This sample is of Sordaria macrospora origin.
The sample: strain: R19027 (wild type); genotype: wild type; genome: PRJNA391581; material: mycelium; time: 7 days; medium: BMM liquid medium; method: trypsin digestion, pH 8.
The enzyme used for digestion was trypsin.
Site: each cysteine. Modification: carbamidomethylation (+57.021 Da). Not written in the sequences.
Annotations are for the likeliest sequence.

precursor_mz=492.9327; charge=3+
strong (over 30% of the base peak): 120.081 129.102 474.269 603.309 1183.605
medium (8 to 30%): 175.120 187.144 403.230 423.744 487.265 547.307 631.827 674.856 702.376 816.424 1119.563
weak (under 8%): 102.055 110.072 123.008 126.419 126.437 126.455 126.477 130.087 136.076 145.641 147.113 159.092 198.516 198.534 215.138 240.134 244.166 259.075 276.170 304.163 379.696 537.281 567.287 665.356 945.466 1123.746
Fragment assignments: y1 = 175.12 | y2 = 304.16 | y3 = 403.23 | y4 = 474.27 | y5 = 603.31 | y6 = 702.38 | y7 = 816.42 | y8 = 945.47 | y9²⁺ = 537.28 | y11²⁺ = 665.36 | b2 = 276.17 | y10-H2O = 1183.61 | b6-NH3²⁺ = 379.70 | p-NH3³⁺ = 487.27 | Imm-E = 102.06 | Imm-F = 120.08
Sequence: FKQKENVEAVER, probability 0.99
Mods: none | Theoretical neutral mass: 1475.7732 Da | Share of listed intensity explained: 51% | From protein: RNA polymerase Rpb4/RPC9 core domain-containing protein (SMACR_04242, A0A8S8ZPD3) | Protein positions: 79-90